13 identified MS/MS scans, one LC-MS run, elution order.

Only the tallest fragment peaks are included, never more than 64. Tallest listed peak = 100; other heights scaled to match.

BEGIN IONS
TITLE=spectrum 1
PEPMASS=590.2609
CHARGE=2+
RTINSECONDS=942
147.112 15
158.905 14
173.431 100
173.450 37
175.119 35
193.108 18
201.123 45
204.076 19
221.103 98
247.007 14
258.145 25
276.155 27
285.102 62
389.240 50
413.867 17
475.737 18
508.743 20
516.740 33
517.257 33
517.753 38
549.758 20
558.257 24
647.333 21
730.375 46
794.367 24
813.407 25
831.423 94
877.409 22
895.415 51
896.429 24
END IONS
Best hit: M(ox)HTM(ox)TEIER (high)
PTMs: oxidation on M1 and oxidation on M4
Monoisotopic mass: 1178.5060 Da
Bond coverage: 5 of 8
From protein: Leucine--tRNA ligase (leuS, Q182K8)
Residues: 288-296
Fragment matches:
175.119,y1
221.103,b2-CH4SO
285.102,b2
516.740,y8^2
558.257,p-CH4SO^2
647.333,y5
730.375,y6-CH4SO
794.367,y6
831.423,y7-CH4SO
877.409,y7-H2O
895.415,y7

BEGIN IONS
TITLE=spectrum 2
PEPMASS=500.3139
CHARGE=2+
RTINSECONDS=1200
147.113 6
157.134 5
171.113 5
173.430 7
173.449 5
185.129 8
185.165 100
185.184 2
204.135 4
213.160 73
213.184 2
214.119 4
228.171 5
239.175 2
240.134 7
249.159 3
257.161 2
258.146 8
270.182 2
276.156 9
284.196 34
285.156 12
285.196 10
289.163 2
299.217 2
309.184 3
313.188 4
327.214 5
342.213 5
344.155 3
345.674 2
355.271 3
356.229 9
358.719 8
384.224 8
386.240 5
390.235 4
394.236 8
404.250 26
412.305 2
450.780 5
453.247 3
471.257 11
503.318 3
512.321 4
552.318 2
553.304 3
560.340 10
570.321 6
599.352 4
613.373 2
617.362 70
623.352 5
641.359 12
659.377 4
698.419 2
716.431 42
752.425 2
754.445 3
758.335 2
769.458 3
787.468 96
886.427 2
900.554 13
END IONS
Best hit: VLAVGGVKEK (high)
PTMs: none
Monoisotopic mass: 998.6124 Da
Bond coverage: 9 of 9
From protein: Lon protease (lon, Q180E4)
Residues: 720-729
Fragment matches:
147.113,y1
157.134,internal-LA-CO
171.113,internal-AV
185.129,internal-LA
185.165,a2
213.160,b2
214.119,internal-VGG
228.171,internal-VK
258.146,y2-H2O
276.156,y2
284.196,b3
285.156,internal-AVGG
309.184,y6^2
313.188,internal-VGGV
342.213,internal-GGVK
358.719,y7^2
386.240,y3-H2O
394.236,y8^2
404.250,y3
450.780,y9^2
503.318,y4
560.340,y5
599.352,y6-H2O
617.362,y6
698.419,y7-H2O
716.431,y7
769.458,y8-H2O
787.468,y8
900.554,y9

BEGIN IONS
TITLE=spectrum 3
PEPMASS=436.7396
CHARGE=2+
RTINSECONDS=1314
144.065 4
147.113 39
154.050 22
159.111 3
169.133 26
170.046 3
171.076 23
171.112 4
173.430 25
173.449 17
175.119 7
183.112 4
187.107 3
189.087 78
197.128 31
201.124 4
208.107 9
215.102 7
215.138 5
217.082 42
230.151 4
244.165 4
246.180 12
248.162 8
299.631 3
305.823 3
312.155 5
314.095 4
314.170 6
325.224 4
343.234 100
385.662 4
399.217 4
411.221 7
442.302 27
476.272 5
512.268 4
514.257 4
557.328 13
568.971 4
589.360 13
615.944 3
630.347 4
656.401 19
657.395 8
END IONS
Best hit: SEVDVPVK (high)
PTMs: none
Monoisotopic mass: 871.4651 Da
Bond coverage: 6 of 7
From protein: Signal recognition particle receptor FtsY (ftsY, Q18BB1)
Residues: 393-400
Fragment matches:
147.113,y1
169.133,internal-VP-CO
187.107,internal-VD-CO
189.087,a2
197.128,internal-VP
215.102,internal-VD
217.082,b2
246.180,y2
312.155,internal-DVP
314.170,internal-VDV
325.224,y3-H2O
343.234,y3
411.221,internal-VDVP
442.302,y4
557.328,y5
656.401,y6

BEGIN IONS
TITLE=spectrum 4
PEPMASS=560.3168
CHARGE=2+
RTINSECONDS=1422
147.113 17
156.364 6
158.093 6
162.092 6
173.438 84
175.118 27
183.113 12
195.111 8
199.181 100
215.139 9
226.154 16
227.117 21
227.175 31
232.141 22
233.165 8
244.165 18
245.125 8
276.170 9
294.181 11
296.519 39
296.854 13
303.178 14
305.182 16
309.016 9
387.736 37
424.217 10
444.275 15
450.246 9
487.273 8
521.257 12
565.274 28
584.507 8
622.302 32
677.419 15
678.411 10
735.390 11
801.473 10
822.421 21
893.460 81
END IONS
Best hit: IIASITSETGK (high)
PTMs: none
Monoisotopic mass: 1118.6183 Da
Bond coverage: 7 of 10
From protein: DNA topoisomerase (CD630_24040, Q181Z2)
Residues: 252-262
Fragment matches:
147.113,y1
199.181,a2
227.175,b2
305.182,y3
521.257,y5
622.302,y6
735.390,y7
822.421,y8
893.460,y9

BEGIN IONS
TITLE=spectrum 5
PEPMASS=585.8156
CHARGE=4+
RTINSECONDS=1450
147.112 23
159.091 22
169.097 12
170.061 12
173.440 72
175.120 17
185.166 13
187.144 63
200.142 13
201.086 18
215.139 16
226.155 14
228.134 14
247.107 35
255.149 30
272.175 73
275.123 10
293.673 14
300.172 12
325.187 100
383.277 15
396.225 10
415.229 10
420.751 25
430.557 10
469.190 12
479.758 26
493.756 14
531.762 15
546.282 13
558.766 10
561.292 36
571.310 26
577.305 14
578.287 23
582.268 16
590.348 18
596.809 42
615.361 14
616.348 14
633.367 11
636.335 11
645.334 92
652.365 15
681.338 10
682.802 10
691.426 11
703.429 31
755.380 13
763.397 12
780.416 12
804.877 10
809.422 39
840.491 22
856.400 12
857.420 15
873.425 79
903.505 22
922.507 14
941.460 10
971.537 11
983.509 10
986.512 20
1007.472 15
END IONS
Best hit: RILYSM(ox)SELNLTPDKPYRK (fairly high)
PTMs: oxidation on M6
Monoisotopic mass: 2339.2308 Da
Bond coverage: 7 of 18
From protein: DNA gyrase subunit A (gyrA, Q18C90)
Residues: 46-64
Fragment matches:
147.112,y1
383.277,b3
546.282,b9-H2O^2
615.361,b5-H2O
616.348,y10^2
633.367,b5
691.426,y5
780.416,b6
903.505,y7

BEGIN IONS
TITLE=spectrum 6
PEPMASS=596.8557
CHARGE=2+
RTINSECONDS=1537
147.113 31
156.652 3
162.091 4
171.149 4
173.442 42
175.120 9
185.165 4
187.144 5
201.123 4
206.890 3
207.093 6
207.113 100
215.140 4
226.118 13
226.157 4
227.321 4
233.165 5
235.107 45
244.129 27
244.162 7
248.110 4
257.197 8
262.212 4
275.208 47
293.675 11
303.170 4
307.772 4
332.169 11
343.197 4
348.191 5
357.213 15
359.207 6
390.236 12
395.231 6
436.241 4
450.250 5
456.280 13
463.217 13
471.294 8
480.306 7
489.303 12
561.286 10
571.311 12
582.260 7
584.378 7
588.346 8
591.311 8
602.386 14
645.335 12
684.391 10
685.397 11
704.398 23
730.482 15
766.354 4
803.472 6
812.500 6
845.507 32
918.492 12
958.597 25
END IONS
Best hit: SFIDKIVDKK (fairly high)
PTMs: none
Monoisotopic mass: 1191.6863 Da
Bond coverage: 8 of 9
From protein: Cell shape-determining protein MreB (mreB1, Q18CM0)
Residues: 82-91
Fragment matches:
147.113,y1
207.113,a2
235.107,b2
244.129,internal-DK
257.197,y2-H2O
275.208,y2
343.197,internal-VDK
348.191,b3
357.213,internal-IDK
390.236,y3
456.280,internal-DKIV
463.217,b4
471.294,y4-H2O
489.303,y4
584.378,y5-H2O
591.311,b5
602.386,y5
704.398,b6
730.482,y6
803.472,b7
845.507,y7
918.492,b8
958.597,y8

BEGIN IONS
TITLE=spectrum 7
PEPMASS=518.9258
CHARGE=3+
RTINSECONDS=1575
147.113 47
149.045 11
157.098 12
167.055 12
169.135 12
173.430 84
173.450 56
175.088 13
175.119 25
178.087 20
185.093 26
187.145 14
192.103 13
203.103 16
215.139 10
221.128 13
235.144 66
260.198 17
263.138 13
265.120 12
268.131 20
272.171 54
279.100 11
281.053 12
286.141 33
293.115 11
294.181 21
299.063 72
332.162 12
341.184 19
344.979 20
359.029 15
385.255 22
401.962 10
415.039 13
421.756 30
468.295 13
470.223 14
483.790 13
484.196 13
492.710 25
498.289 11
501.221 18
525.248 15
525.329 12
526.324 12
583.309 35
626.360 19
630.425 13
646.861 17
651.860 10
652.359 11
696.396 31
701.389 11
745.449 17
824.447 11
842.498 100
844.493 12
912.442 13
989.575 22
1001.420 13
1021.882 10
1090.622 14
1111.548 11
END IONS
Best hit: KYDVHNEDIFFK (fairly high)
PTMs: none
Monoisotopic mass: 1553.7514 Da
Bond coverage: 6 of 11
From protein: Ribosomal RNA small subunit methyltransferase A (rsmA, Q181C1)
Residues: 213-224
Fragment matches:
147.113,y1
221.128,y3^2
294.181,y2
492.710,b8-NH3^2
501.221,b8^2
525.248,y8^2
912.442,y7
1001.420,b8

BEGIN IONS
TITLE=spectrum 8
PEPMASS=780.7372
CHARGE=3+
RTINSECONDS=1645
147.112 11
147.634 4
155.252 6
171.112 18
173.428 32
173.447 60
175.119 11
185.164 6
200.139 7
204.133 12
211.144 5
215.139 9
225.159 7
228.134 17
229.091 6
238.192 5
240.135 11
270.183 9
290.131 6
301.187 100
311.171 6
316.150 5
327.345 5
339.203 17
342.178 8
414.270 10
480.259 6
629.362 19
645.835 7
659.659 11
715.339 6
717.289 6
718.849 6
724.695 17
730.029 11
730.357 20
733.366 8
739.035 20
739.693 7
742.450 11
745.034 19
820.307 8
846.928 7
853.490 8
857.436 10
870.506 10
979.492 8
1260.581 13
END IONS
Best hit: INNVEKADM(ox)NDPLQIGASIPGK (fairly high)
PTMs: oxidation on M9
Monoisotopic mass: 2339.1791 Da
Bond coverage: 9 of 21
From protein: Pyruvate carboxylase (pycA, Q18CA4)
Residues: 1063-1084
Fragment matches:
147.112,y1
200.139,a2
204.133,y2
228.134,b2
301.187,y3
339.203,internal-PLQ
342.178,b3
414.270,y4
629.362,y7
742.450,y8
870.506,y9

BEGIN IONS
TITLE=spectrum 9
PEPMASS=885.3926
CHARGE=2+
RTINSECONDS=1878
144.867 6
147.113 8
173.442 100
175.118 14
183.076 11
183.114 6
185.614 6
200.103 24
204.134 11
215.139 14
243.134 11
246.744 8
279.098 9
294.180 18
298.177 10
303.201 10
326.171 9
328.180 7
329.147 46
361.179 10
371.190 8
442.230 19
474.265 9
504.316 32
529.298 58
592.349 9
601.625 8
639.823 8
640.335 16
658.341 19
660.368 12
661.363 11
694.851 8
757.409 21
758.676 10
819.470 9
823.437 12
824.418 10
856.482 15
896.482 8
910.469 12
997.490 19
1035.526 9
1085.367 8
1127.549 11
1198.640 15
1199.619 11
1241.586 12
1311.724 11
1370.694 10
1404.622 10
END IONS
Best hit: LEM(ox)DDDSEDLSPLFK (fairly high)
PTMs: oxidation on M3
Monoisotopic mass: 1768.7713 Da
Bond coverage: 6 of 14
From protein: Large ribosomal subunit assembly factor BipA (bipA, Q185Q6)
Residues: 176-190
Fragment matches:
147.113,y1
215.139,a2
243.134,b2
294.180,y2
326.171,b3-CH4SO
504.316,y4
819.470,y7
1035.526,y9

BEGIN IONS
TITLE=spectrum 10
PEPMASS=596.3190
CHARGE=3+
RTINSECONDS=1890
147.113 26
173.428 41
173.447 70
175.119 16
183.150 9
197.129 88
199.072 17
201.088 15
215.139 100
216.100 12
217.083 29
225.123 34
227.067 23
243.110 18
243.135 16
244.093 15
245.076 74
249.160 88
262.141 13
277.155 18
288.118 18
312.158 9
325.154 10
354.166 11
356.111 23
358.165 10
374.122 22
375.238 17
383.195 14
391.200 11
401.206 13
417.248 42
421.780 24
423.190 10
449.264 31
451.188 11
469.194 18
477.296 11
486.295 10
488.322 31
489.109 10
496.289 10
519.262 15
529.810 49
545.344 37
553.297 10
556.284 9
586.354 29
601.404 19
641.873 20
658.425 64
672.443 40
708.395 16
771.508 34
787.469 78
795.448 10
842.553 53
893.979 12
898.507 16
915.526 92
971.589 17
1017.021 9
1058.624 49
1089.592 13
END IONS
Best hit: ELEDELSEAILKGNVK (high)
PTMs: none
Monoisotopic mass: 1785.9360 Da
Bond coverage: 11 of 15
From protein: Class III stress response-related ATPase, AAA+ superfamily (clpC, Q18CA9)
Residues: 781-796
Fragment matches:
147.113,y1
215.139,a2
225.123,b2-H2O
243.135,b2
288.118,internal-SEA
354.166,b3-H2O
356.111,internal-EDE-H2O
374.122,internal-EDE
401.206,internal-LSEA
417.248,y4
421.780,y8^2
469.194,b4-H2O
477.296,y9-H2O^2
486.295,y9^2
529.810,y10^2
545.344,y5
586.354,y11^2
641.873,y12-H2O^2
658.425,y6
708.395,y13^2
771.508,y7
842.553,y8
893.979,p^2
971.589,y9
1058.624,y10

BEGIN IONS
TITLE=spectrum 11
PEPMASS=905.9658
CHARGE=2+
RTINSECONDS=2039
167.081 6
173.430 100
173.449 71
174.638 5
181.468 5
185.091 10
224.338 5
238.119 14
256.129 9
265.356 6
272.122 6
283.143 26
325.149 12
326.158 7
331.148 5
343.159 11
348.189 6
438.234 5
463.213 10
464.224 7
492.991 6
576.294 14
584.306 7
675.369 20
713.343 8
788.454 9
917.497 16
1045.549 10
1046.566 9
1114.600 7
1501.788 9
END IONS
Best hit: FYPSASIQEIVLDNSK (fairly high)
PTMs: none
Monoisotopic mass: 1809.9149 Da
Bond coverage: 7 of 15
From protein: Oxidoreductase, NAD/FAD binding subunit (CD630_01760, Q18CR6)
Residues: 200-215
Fragment matches:
238.119,internal-PSA-H2O
256.129,internal-PSA
283.143,a2
343.159,internal-LDN
348.189,y3
463.213,y4
576.294,y5
584.306,internal-PSASIQ
675.369,y6
788.454,y7
917.497,y8
1045.549,y9

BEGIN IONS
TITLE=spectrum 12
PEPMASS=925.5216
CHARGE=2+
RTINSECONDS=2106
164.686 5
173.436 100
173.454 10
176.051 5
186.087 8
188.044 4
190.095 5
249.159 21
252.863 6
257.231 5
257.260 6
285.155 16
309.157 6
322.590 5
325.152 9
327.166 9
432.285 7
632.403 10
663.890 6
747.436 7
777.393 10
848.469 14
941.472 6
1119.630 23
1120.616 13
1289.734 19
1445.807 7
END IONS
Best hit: YIQGVGIGTITDSLTAIK (fairly high)
PTMs: none
Monoisotopic mass: 1849.0197 Da
Bond coverage: 7 of 17
Fragment matches:
249.159,a2
285.155,internal-QGV
432.285,y4
632.403,y6
747.436,y7
848.469,y8
1119.630,y11
1289.734,y13
1445.807,y15

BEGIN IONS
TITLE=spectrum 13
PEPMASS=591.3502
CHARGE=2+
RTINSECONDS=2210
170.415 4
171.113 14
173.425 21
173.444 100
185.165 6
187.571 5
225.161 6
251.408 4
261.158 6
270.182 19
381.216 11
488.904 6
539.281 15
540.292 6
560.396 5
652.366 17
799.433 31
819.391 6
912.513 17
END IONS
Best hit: GLVIFLGTFSK (high)
PTMs: none
Monoisotopic mass: 1180.6856 Da
Bond coverage: 6 of 10
From protein: Aminotransferase (CD630_36640, Q181R8)
Residues: 227-237
Fragment matches:
171.113,b2
261.158,internal-IF
270.182,b3
381.216,y3
539.281,y5
652.366,y6
799.433,y7
912.513,y8

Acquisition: Organism(s): Clostridioides difficile 630. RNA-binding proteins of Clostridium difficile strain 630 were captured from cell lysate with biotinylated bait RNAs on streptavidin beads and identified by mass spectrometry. Bait RNAs coupled to adaptor-biotin streptavidin Dynabeads M-270; lysate applied, washed, eluted with LDS sample buffer; LC-MS/MS on Orbitrap Fusion. Sample conditions: strain: 630; material: cell lysate; extract: RNA-bait pull-down eluate (streptavidin beads). Proteins were subjected to digestion with trypsin. These are HCD spectra acquired on Orbitrap Fusion.